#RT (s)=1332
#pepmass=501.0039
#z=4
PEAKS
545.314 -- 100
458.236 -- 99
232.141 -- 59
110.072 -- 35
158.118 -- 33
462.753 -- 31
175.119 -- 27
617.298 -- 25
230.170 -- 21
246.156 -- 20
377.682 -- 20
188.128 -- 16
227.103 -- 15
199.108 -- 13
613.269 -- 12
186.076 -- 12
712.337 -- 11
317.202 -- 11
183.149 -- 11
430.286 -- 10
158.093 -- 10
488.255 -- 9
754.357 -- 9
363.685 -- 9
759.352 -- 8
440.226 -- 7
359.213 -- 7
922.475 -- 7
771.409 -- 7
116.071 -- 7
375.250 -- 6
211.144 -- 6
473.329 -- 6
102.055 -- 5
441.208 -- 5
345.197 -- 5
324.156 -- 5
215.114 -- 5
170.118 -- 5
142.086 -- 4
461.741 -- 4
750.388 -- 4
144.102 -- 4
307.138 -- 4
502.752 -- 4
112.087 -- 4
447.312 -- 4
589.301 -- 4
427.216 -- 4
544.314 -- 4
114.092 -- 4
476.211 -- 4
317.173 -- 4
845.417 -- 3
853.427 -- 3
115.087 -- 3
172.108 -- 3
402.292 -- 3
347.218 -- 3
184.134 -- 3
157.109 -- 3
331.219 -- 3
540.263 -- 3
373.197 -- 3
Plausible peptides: {"[+229.1629]-EEEHVPEPIVHRDEG": "99%"}
Error: +3.1 ppm; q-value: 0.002; Organism: Mus musculus; Measured neutral mass: 1999.986 Da; Cleavage: one end was not made by the enzyme; Order taken from the database: P6-E7, P8-I9, R12-G15
Peak assignments: y4 476.211 | y5 613.269 | y5++ 307.138 | y6 712.337 | y8 922.475 | y8++ 461.741 | b1 359.213 | b2 488.255 | b3 617.298 | b4 754.357 | b4++ 377.682 | b5 853.427 | b5++ 427.216 | b7++ 540.263 | a1 331.219 | a3 589.301 | internal-PEP 324.156 | imm. E 102.055 | imm. H 110.072 | imm. R-NH3 112.087 | whole tag 230.170

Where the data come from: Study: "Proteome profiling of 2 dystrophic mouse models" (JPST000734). organism=Mus musculus. The sample: strain: C57BL/6 background; material: tibialis anterior muscle; health: mixed: healthy and Duchenne muscular dystrophy models; time: 80 weeks of age; multiplexed genotypes: wild type, mdx, mdx52 (3 mice each); fraction: IEF fraction 35. Protease for the digest: trypsin. Instrument and fragmentation method: Q Exactive, HCD.